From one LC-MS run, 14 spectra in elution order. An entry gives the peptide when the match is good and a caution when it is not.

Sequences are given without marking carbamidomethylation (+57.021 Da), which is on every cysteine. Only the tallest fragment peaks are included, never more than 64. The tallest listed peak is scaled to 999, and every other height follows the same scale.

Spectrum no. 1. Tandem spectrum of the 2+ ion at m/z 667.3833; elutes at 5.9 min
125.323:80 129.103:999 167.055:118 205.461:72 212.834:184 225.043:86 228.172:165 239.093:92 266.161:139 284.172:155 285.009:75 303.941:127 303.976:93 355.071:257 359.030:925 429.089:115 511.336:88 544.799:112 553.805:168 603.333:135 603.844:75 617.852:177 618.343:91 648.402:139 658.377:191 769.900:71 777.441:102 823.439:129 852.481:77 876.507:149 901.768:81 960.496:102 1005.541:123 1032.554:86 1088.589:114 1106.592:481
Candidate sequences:
1. VKTEVEHKVHK: secure, 99%
Interpreted peaks:
125.323 80 ?
129.103 999 y1-H2O
167.055 118 ?
205.461 72 ?
212.834 184 ?
225.043 86 ?
228.172 165 b2
239.093 92 ?
266.161 139 y2-H2O
284.172 155 y2
285.009 75 ?
303.941 127 ?
303.976 93 ?
355.071 257 ?
359.030 925 ?
429.089 115 ?
511.336 88 y4
544.799 112 y9-H2O 2+
553.805 168 y9 2+
603.333 135 ?
603.844 75 ?
617.852 177 y10 2+
618.343 91 ?
648.402 139 y5
658.377 191 precursor-H2O 2+
769.900 71 ?
777.441 102 y6
823.439 129 b7
852.481 77 ?
876.507 149 y7
901.768 81 ?
960.496 102 ?
1005.541 123 y8
1032.554 86 ?
1088.589 114 y9-H2O
1106.592 481 y9

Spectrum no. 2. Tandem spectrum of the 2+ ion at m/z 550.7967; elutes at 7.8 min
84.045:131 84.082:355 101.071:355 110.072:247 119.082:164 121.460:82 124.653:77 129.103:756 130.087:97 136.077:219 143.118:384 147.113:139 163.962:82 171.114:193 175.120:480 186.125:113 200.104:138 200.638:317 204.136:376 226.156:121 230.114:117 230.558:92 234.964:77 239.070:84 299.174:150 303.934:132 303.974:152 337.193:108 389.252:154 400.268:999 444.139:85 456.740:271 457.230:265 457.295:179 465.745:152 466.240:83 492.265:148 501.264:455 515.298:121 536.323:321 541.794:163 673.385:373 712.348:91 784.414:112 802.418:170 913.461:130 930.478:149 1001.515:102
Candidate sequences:
1. VAQEHFGKGK: secure, 99%
Interpreted peaks:
84.045 131 Imm-E-H2O
84.082 355 Imm-K-NH3
101.071 355 Imm-Q
110.072 247 Imm-H
119.082 164 ?
121.460 82 ?
124.653 77 ?
129.103 756 y1-H2O
130.087 97 y1-NH3
136.077 219 ?
143.118 384 a2
147.113 139 y1
163.962 82 ?
171.114 193 b2
175.120 480 ?
186.125 113 y2-H2O
200.104 138 int. AQ
200.638 317 ?
204.136 376 y2
226.156 121 ?
230.114 117 ?
230.558 92 ?
234.964 77 ?
239.070 84 ?
299.174 150 b3
303.934 132 ?
303.974 152 ?
337.193 108 y6 2+
389.252 154 y4
400.268 999 ?
444.139 85 ?
456.740 271 y8-H2O 2+
457.230 265 y8-NH3 2+
457.295 179 ?
465.745 152 y8 2+
466.240 83 ?
492.265 148 y9-H2O 2+
501.264 455 y9 2+
515.298 121 ?
536.323 321 y5
541.794 163 precursor-H2O 2+
673.385 373 y6
712.348 91 b6
784.414 112 y7-H2O
802.418 170 y7
913.461 130 y8-NH3
930.478 149 y8
1001.515 102 y9

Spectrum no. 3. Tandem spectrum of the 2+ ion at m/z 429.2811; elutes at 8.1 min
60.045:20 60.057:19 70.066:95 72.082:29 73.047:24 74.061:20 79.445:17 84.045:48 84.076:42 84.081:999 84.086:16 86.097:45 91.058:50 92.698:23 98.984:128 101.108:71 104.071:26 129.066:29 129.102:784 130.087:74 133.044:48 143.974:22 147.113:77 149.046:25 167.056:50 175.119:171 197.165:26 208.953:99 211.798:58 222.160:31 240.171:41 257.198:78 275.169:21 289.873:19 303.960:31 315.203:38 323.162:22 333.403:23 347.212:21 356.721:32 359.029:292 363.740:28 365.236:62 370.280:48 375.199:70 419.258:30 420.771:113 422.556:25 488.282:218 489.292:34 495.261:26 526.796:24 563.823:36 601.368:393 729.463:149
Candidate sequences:
1. KKILAER: secure, 99%
Interpreted peaks:
60.045 20 ?
60.057 19 ?
70.066 95 ?
72.082 29 ?
73.047 24 ?
74.061 20 ?
79.445 17 ?
84.045 48 Imm-E-H2O
84.076 42 ?
84.081 999 Imm-K-NH3
84.086 16 ?
86.097 45 Imm-L/I
91.058 50 ?
92.698 23 ?
98.984 128 ?
101.108 71 a1
104.071 26 ?
129.066 29 ?
129.102 784 ?
130.087 74 ?
133.044 48 ?
143.974 22 ?
147.113 77 ?
149.046 25 ?
167.056 50 ?
175.119 171 y1
197.165 26 ?
208.953 99 ?
211.798 58 ?
222.160 31 ?
240.171 41 b2-NH3
257.198 78 b2
275.169 21 ?
289.873 19 ?
303.960 31 ?
315.203 38 ?
323.162 22 ?
333.403 23 ?
347.212 21 ?
356.721 32 y6-NH3 2+
359.029 292 ?
363.740 28 ?
365.236 62 y6 2+
370.280 48 b3
375.199 70 y3
419.258 30 ?
420.771 113 precursor-NH3 2+
422.556 25 ?
488.282 218 y4
489.292 34 ?
495.261 26 ?
526.796 24 ?
563.823 36 ?
601.368 393 y5
729.463 149 y6

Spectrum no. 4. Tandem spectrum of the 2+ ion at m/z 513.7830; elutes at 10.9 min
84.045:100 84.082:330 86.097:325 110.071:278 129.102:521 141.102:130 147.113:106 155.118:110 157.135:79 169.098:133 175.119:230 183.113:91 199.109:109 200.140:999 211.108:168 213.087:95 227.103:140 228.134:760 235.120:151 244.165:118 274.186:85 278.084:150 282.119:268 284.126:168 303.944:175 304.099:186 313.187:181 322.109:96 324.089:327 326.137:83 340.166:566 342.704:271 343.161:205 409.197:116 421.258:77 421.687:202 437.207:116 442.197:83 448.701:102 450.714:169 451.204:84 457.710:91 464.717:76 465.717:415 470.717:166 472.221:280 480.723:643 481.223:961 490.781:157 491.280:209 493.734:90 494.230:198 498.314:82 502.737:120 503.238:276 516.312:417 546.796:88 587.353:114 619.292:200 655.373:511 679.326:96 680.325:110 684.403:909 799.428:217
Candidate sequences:
1. NLDPAPSKGK: secure, 99%
Interpreted peaks:
84.045 100 ?
84.082 330 Imm-K-NH3
86.097 325 Imm-L/I
110.071 278 ?
129.102 521 y1-H2O
141.102 130 ?
147.113 106 y1
155.118 110 ?
157.135 79 ?
169.098 133 ?
175.119 230 ?
183.113 91 ?
199.109 109 ?
200.140 999 a2
211.108 168 b2-NH3
213.087 95 ?
227.103 140 ?
228.134 760 b2
235.120 151 ?
244.165 118 ?
274.186 85 ?
278.084 150 ?
282.119 268 ?
284.126 168 int. DPA
303.944 175 ?
304.099 186 ?
313.187 181 int. PSK
322.109 96 ?
324.089 327 ?
326.137 83 b3-NH3
340.166 566 ?
342.704 271 y7 2+
343.161 205 b3
409.197 116 ?
421.258 77 ?
421.687 202 ?
437.207 116 ?
442.197 83 ?
448.701 102 ?
450.714 169 ?
451.204 84 ?
457.710 91 ?
464.717 76 ?
465.717 415 ?
470.717 166 ?
472.221 280 ?
480.723 643 ?
481.223 961 ?
490.781 157 ?
491.280 209 ?
493.734 90 ?
494.230 198 b5-NH3
498.314 82 ?
502.737 120 ?
503.238 276 ?
516.312 417 y5
546.796 88 ?
587.353 114 y6
619.292 200 ?
655.373 511 ?
679.326 96 ?
680.325 110 ?
684.403 909 y7
799.428 217 y8

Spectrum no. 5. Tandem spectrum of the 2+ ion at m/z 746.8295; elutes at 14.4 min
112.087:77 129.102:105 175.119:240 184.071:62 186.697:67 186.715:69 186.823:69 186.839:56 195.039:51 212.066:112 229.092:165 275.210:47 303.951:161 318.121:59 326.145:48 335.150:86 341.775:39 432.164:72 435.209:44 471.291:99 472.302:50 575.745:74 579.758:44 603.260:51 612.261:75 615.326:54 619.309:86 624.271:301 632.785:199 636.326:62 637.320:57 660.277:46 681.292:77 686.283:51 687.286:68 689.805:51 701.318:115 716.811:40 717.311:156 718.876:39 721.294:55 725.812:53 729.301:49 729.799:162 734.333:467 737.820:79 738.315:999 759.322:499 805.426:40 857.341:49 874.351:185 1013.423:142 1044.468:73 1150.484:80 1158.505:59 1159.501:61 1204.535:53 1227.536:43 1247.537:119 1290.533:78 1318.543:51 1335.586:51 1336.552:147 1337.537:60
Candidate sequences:
1. NNPHRDFYNCR: secure, 99%
Interpreted peaks:
112.087 77 Imm-R-NH3
129.102 105 ?
175.119 240 y1
184.071 62 ?
186.697 67 ?
186.715 69 ?
186.823 69 ?
186.839 56 ?
195.039 51 ?
212.066 112 b2-NH3
229.092 165 b2
275.210 47 ?
303.951 161 ?
318.121 59 y2-NH3
326.145 48 b3
335.150 86 y2
341.775 39 ?
432.164 72 y3-NH3
435.209 44 ?
471.291 99 ?
472.302 50 ?
575.745 74 y8-NH3 2+
579.758 44 b9 2+
603.260 51 ?
612.261 75 y4
615.326 54 ?
619.309 86 b5
624.271 301 y9-NH3 2+
632.785 199 y9 2+
636.326 62 ?
637.320 57 ?
660.277 46 ?
681.292 77 y10-NH3 2+
686.283 51 ?
687.286 68 ?
689.805 51 y10 2+
701.318 115 ?
716.811 40 ?
717.311 156 b6-NH3
718.876 39 ?
721.294 55 ?
725.812 53 ?
729.301 49 ?
729.799 162 ?
734.333 467 b6
737.820 79 precursor-H2O 2+
738.315 999 precursor-NH3 2+
759.322 499 y5
805.426 40 ?
857.341 49 ?
874.351 185 y6
1013.423 142 y7-NH3
1044.468 73 b8
1150.484 80 y8-NH3
1158.505 59 b9
1159.501 61 b9 iso1
1204.535 53 ?
1227.536 43 ?
1247.537 119 y9-NH3
1290.533 78 ?
1318.543 51 b10
1335.586 51 ?
1336.552 147 ?
1337.537 60 ?

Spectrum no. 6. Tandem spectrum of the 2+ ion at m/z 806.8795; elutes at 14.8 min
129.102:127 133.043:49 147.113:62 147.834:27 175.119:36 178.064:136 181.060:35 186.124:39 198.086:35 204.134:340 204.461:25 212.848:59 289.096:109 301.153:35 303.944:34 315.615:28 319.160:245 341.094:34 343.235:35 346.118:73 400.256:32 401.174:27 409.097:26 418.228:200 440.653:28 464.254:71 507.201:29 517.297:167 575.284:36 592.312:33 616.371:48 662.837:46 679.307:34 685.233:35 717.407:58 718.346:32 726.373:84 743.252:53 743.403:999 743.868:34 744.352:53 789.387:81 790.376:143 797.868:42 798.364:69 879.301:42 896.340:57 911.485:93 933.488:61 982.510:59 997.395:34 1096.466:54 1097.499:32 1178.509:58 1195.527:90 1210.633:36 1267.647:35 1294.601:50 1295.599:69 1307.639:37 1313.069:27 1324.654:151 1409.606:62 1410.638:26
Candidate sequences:
1. CQGGNNAGHTVVVDGK: secure, 99%
Interpreted peaks:
129.102 127 y1-H2O
133.043 49 a1
147.113 62 y1
147.834 27 ?
175.119 36 ?
178.064 136 ?
181.060 35 ?
186.124 39 y2-H2O
198.086 35 ?
204.134 340 y2
204.461 25 ?
212.848 59 ?
289.096 109 b2
301.153 35 y3-H2O
303.944 34 ?
315.615 28 ?
319.160 245 y3
341.094 34 ?
343.235 35 ?
346.118 73 b3
400.256 32 ?
401.174 27 ?
409.097 26 ?
418.228 200 y4
440.653 28 ?
464.254 71 ?
507.201 29 ?
517.297 167 y5
575.284 36 ?
592.312 33 ?
616.371 48 y6
662.837 46 y14 2+
679.307 34 ?
685.233 35 b7-NH3
717.407 58 y7
718.346 32 y15-NH3 2+
726.373 84 ?
743.252 53 ?
743.403 999 ?
743.868 34 ?
744.352 53 ?
789.387 81 ?
790.376 143 ?
797.868 42 precursor-H2O 2+
798.364 69 precursor-NH3 2+
879.301 42 b9-NH3
896.340 57 b9
911.485 93 y9
933.488 61 ?
982.510 59 ?
997.395 34 b10
1096.466 54 b11
1097.499 32 ?
1178.509 58 b12-NH3
1195.527 90 b12
1210.633 36 y12
1267.647 35 y13
1294.601 50 b13
1295.599 69 b13 iso1
1307.639 37 y14-NH3
1313.069 27 ?
1324.654 151 y14
1409.606 62 b14
1410.638 26 ?

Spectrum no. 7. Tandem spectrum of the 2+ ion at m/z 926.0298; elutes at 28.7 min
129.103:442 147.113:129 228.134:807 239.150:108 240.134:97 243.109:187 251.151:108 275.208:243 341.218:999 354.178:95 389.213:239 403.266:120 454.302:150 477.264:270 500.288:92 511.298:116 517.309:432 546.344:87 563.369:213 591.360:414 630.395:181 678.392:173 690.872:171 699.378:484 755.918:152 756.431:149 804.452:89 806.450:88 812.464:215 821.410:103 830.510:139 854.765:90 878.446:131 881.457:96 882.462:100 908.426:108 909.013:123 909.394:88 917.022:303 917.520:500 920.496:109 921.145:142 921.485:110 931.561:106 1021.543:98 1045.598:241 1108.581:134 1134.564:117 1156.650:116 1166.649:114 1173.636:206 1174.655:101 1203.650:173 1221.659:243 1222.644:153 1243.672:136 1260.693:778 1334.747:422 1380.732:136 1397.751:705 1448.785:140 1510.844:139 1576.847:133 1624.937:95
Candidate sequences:
1. VQLLHSQNTSLINQKK: secure, 99%
Interpreted peaks:
129.103 442 y1-H2O
147.113 129 y1
228.134 807 b2
239.150 108 ?
240.134 97 ?
243.109 187 int. QN
251.151 108 int. LH
275.208 243 y2
341.218 999 b3
354.178 95 ?
389.213 239 ?
403.266 120 y3
454.302 150 b4
477.264 270 ?
500.288 92 y4-NH3
511.298 116 ?
517.309 432 y4
546.344 87 ?
563.369 213 a5
591.360 414 b5
630.395 181 y5
678.392 173 b6
690.872 171 y12-NH3 2+
699.378 484 y12 2+
755.918 152 y13 2+
756.431 149 ?
804.452 89 ?
806.450 88 b7
812.464 215 y14 2+
821.410 103 ?
830.510 139 y7
854.765 90 ?
878.446 131 ?
881.457 96 ?
882.462 100 ?
908.426 108 ?
909.013 123 ?
909.394 88 ?
917.022 303 precursor-H2O 2+
917.520 500 precursor-NH3 2+
920.496 109 b8
921.145 142 ?
921.485 110 ?
931.561 106 y8
1021.543 98 b9
1045.598 241 y9
1108.581 134 b10
1134.564 117 ?
1156.650 116 ?
1166.649 114 ?
1173.636 206 ?
1174.655 101 ?
1203.650 173 b11-H2O
1221.659 243 b11
1222.644 153 ?
1243.672 136 y11-NH3
1260.693 778 y11
1334.747 422 b12
1380.732 136 y12-NH3
1397.751 705 y12
1448.785 140 b13
1510.844 139 y13
1576.847 133 b14
1624.937 95 ?

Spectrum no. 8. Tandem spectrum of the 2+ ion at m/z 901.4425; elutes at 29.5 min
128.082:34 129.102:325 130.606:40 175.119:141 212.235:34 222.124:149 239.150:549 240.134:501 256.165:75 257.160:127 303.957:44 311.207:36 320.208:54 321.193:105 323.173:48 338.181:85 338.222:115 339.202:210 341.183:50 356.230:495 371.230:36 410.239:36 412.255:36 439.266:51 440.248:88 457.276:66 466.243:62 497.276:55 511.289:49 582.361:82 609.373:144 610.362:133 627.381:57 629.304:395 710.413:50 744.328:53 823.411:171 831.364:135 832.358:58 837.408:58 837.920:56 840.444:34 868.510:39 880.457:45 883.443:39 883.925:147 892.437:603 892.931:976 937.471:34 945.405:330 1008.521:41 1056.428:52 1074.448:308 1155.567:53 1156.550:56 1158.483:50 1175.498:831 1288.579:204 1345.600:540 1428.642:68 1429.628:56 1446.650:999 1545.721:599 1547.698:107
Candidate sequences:
1. QKVTGLTENSDYQYR: secure, 99%
Interpreted peaks:
128.082 34 ?
129.102 325 ?
130.606 40 ?
175.119 141 y1
212.235 34 ?
222.124 149 ?
239.150 549 b2-H2O
240.134 501 b2-NH3
256.165 75 ?
257.160 127 b2
303.957 44 ?
311.207 36 ?
320.208 54 ?
321.193 105 ?
323.173 48 ?
338.181 85 y2
338.222 115 b3-H2O
339.202 210 b3-NH3
341.183 50 ?
356.230 495 b3
371.230 36 int. VTGL
410.239 36 ?
412.255 36 ?
439.266 51 b4-H2O
440.248 88 b4-NH3
457.276 66 b4
466.243 62 y3
497.276 55 b5-NH3
511.289 49 ?
582.361 82 ?
609.373 144 b6-H2O
610.362 133 b6-NH3
627.381 57 b6
629.304 395 y4
710.413 50 b7-H2O
744.328 53 y5
823.411 171 ?
831.364 135 y6
832.358 58 ?
837.408 58 y14 2+
837.920 56 ?
840.444 34 b8-NH3
868.510 39 ?
880.457 45 ?
883.443 39 ?
883.925 147 ?
892.437 603 precursor-H2O 2+
892.931 976 precursor-NH3 2+
937.471 34 ?
945.405 330 y7
1008.521 41 ?
1056.428 52 y8-H2O
1074.448 308 y8
1155.567 53 b11-H2O
1156.550 56 b11-NH3
1158.483 50 ?
1175.498 831 y9
1288.579 204 y10
1345.600 540 y11
1428.642 68 y12-H2O
1429.628 56 y12-NH3
1446.650 999 y12
1545.721 599 y13
1547.698 107 ?

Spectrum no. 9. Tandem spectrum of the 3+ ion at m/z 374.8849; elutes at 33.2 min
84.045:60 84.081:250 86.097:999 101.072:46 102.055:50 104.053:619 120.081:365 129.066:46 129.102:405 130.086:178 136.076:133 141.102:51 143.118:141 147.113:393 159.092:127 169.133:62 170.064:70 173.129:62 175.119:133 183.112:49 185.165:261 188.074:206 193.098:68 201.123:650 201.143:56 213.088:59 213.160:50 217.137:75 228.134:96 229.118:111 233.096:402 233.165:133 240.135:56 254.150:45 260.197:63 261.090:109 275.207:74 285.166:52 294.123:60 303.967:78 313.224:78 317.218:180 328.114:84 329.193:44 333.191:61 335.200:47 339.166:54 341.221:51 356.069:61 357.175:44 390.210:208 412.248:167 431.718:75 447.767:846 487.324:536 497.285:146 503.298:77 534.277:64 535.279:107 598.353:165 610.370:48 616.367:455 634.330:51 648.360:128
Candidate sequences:
1. DLAGRLPAGPR: secure, 99%
Interpreted peaks:
84.045 60 ?
84.081 250 ?
86.097 999 Imm-L/I
101.072 46 ?
102.055 50 ?
104.053 619 ?
120.081 365 ?
129.066 46 ?
129.102 405 ?
130.086 178 ?
136.076 133 ?
141.102 51 ?
143.118 141 ?
147.113 393 ?
159.092 127 ?
169.133 62 ?
170.064 70 ?
173.129 62 ?
175.119 133 y1
183.112 49 ?
185.165 261 ?
188.074 206 ?
193.098 68 ?
201.123 650 a2
201.143 56 ?
213.088 59 ?
213.160 50 ?
217.137 75 ?
228.134 96 ?
229.118 111 b2
233.096 402 ?
233.165 133 ?
240.135 56 ?
254.150 45 ?
260.197 63 ?
261.090 109 ?
275.207 74 ?
285.166 52 int. AGR
294.123 60 ?
303.967 78 ?
313.224 78 ?
317.218 180 ?
328.114 84 ?
329.193 44 y3
333.191 61 ?
335.200 47 ?
339.166 54 b4-H2O
341.221 51 ?
356.069 61 ?
357.175 44 b4
390.210 208 ?
412.248 167 y8 2+
431.718 75 ?
447.767 846 y9 2+
487.324 536 ?
497.285 146 y5
503.298 77 ?
534.277 64 ?
535.279 107 ?
598.353 165 ?
610.370 48 y6
616.367 455 ?
634.330 51 ?
648.360 128 ?

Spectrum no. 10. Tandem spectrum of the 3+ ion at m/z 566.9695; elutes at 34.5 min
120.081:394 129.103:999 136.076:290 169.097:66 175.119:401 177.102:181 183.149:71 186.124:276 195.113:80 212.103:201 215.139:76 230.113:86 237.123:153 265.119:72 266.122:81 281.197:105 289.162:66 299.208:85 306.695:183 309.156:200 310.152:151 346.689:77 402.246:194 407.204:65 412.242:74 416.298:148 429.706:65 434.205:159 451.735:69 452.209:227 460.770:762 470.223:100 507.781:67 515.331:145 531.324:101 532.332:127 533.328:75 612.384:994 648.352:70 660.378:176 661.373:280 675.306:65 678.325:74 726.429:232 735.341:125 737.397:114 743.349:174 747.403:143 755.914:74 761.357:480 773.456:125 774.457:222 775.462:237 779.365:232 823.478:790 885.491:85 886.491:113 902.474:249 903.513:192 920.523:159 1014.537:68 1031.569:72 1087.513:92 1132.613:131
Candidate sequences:
1. ATHPPSSTPPNPLLNR: secure, 99%
Interpreted peaks:
120.081 394 ?
129.103 999 ?
136.076 290 ?
169.097 66 ?
175.119 401 y1
177.102 181 ?
183.149 71 ?
186.124 276 ?
195.113 80 int. PP
212.103 201 int. PN
215.139 76 ?
230.113 86 ?
237.123 153 ?
265.119 72 ?
266.122 81 ?
281.197 105 ?
289.162 66 y2
299.208 85 ?
306.695 183 y5 2+
309.156 200 int. PPN
310.152 151 b3
346.689 77 ?
402.246 194 y3
407.204 65 b4
412.242 74 y7 2+
416.298 148 ?
429.706 65 b9-H2O 2+
434.205 159 ?
451.735 69 ?
452.209 227 ?
460.770 762 y8 2+
470.223 100 int. PPSST
507.781 67 ?
515.331 145 y4
531.324 101 ?
532.332 127 ?
533.328 75 ?
612.384 994 y5
648.352 70 ?
660.378 176 ?
661.373 280 ?
675.306 65 ?
678.325 74 b7
726.429 232 y6
735.341 125 ?
737.397 114 ?
743.349 174 ?
747.403 143 ?
755.914 74 ?
761.357 480 b8-H2O
773.456 125 ?
774.457 222 ?
775.462 237 ?
779.365 232 b8
823.478 790 y7
885.491 85 ?
886.491 113 ?
902.474 249 ?
903.513 192 y8-NH3
920.523 159 y8
1014.537 68 ?
1031.569 72 ?
1087.513 92 b11
1132.613 131 ?

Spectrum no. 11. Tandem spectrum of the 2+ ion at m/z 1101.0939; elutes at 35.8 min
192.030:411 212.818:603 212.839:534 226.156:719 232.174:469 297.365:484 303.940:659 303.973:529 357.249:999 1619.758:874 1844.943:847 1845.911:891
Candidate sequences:
1. VAAENQYGRGPFVETPKPIK: uncertain, 60%
Interpreted peaks:
192.030 411 ?
212.818 603 ?
212.839 534 ?
226.156 719 ?
232.174 469 ?
297.365 484 ?
303.940 659 ?
303.973 529 ?
357.249 999 y3
1619.758 874 b15
1844.943 847 b17
1845.911 891 ?

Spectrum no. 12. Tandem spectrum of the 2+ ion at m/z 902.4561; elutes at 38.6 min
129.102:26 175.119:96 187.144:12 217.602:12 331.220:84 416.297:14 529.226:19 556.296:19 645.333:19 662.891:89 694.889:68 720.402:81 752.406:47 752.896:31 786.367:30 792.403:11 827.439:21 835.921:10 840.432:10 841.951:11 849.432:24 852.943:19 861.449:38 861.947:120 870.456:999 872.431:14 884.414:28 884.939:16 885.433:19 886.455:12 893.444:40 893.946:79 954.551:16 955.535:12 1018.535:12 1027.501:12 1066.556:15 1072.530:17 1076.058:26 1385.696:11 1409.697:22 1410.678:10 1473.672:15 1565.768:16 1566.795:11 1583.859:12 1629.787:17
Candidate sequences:
1. GQDDLKEQLAM(+15.99)VERR: secure, 99%
Interpreted peaks:
129.102 26 ?
175.119 96 y1
187.144 12 ?
217.602 12 ?
331.220 84 y2
416.297 14 ?
529.226 19 b5
556.296 19 ?
645.333 19 ?
662.891 89 y11-CH4SO 2+
694.889 68 y11 2+
720.402 81 y12-CH4SO 2+
752.406 47 y12 2+
752.896 31 ?
786.367 30 b7
792.403 11 ?
827.439 21 ?
835.921 10 ?
840.432 10 ?
841.951 11 ?
849.432 24 ?
852.943 19 ?
861.449 38 ?
861.947 120 ?
870.456 999 precursor-CH4SO 2+
872.431 14 ?
884.414 28 ?
884.939 16 ?
885.433 19 ?
886.455 12 ?
893.444 40 precursor-H2O 2+
893.946 79 precursor-NH3 2+
954.551 16 y8-CH4SO
955.535 12 ?
1018.535 12 y8
1027.501 12 b9
1066.556 15 ?
1072.530 17 ?
1076.058 26 ?
1385.696 11 ?
1409.697 22 b13-CH4SO
1410.678 10 ?
1473.672 15 b13
1565.768 16 ?
1566.795 11 ?
1583.859 12 ?
1629.787 17 b14

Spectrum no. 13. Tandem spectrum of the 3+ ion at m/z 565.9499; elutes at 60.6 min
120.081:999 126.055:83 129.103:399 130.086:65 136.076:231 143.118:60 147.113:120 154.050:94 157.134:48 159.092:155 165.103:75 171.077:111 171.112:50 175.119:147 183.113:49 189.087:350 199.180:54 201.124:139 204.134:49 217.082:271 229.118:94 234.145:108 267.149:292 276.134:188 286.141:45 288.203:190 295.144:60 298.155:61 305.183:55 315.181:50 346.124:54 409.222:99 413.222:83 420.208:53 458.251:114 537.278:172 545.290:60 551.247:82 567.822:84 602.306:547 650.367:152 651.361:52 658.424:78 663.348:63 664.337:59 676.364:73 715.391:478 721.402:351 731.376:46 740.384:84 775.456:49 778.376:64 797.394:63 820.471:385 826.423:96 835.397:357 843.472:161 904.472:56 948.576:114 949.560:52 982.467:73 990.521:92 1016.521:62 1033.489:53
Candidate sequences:
1. SEETDWKVAIQSFR: secure, 99%
Interpreted peaks:
120.081 999 Imm-F
126.055 83 ?
129.103 399 ?
130.086 65 ?
136.076 231 ?
143.118 60 ?
147.113 120 ?
154.050 94 ?
157.134 48 ?
159.092 155 Imm-W
165.103 75 ?
171.077 111 ?
171.112 50 ?
175.119 147 y1
183.113 49 ?
189.087 350 a2
199.180 54 ?
201.124 139 ?
204.134 49 ?
217.082 271 b2
229.118 94 ?
234.145 108 ?
267.149 292 ?
276.134 188 ?
286.141 45 ?
288.203 190 ?
295.144 60 ?
298.155 61 ?
305.183 55 ?
315.181 50 ?
346.124 54 b3
409.222 99 y3
413.222 83 ?
420.208 53 ?
458.251 114 ?
537.278 172 y4
545.290 60 ?
551.247 82 ?
567.822 84 y9 2+
602.306 547 ?
650.367 152 y5
651.361 52 ?
658.424 78 ?
663.348 63 ?
664.337 59 ?
676.364 73 ?
715.391 478 ?
721.402 351 y6
731.376 46 y12-H2O 2+
740.384 84 y12 2+
775.456 49 ?
778.376 64 ?
797.394 63 ?
820.471 385 y7
826.423 96 ?
835.397 357 ?
843.472 161 ?
904.472 56 ?
948.576 114 y8
949.560 52 ?
982.467 73 ?
990.521 92 ?
1016.521 62 ?
1033.489 53 ?
Probably mixed in: AAFQLGSPWR, 2+, precursor 566.80. Ions: y3 458.251, y5 602.306, y6 715.391, y8 990.521

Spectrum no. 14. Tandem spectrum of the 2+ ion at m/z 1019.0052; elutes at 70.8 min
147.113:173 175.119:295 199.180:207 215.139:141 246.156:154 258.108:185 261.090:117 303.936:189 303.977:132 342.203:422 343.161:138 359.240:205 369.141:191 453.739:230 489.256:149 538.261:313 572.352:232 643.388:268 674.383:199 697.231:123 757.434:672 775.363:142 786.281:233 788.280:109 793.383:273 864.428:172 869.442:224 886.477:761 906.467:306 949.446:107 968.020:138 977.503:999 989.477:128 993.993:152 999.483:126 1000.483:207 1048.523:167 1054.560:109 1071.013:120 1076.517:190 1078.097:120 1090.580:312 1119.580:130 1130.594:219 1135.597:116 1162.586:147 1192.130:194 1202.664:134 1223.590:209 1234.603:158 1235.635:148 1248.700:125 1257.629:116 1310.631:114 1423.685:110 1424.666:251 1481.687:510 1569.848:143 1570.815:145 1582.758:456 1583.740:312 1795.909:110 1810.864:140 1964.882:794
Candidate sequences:
1. IIDITGGGSFSSEEVQELR: probable, 90%
Interpreted peaks:
147.113 173 ?
175.119 295 y1
199.180 207 a2
215.139 141 ?
246.156 154 ?
258.108 185 ?
261.090 117 ?
303.936 189 ?
303.977 132 ?
342.203 422 b3
343.161 138 ?
359.240 205 ?
369.141 191 ?
453.739 230 ?
489.256 149 ?
538.261 313 ?
572.352 232 ?
643.388 268 ?
674.383 199 ?
697.231 123 ?
757.434 672 ?
775.363 142 ?
786.281 233 ?
788.280 109 ?
793.383 273 ?
864.428 172 ?
869.442 224 ?
886.477 761 ?
906.467 306 ?
949.446 107 ?
968.020 138 ?
977.503 999 ?
989.477 128 y8
993.993 152 ?
999.483 126 ?
1000.483 207 ?
1048.523 167 b11
1054.560 109 ?
1071.013 120 ?
1076.517 190 y9
1078.097 120 ?
1090.580 312 ?
1119.580 130 ?
1130.594 219 ?
1135.597 116 ?
1162.586 147 ?
1192.130 194 ?
1202.664 134 ?
1223.590 209 y10
1234.603 158 ?
1235.635 148 ?
1248.700 125 ?
1257.629 116 ?
1310.631 114 y11
1423.685 110 ?
1424.666 251 y13
1481.687 510 y14
1569.848 143 ?
1570.815 145 ?
1582.758 456 y15
1583.740 312 ?
1795.909 110 ?
1810.864 140 y17
1964.882 794 ?

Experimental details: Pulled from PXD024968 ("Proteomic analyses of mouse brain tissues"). The sample material stems from Mus musculus. enzyme=trypsin. Spectra were acquired by HCD fragmentation; the instrument was Q Exactive HF.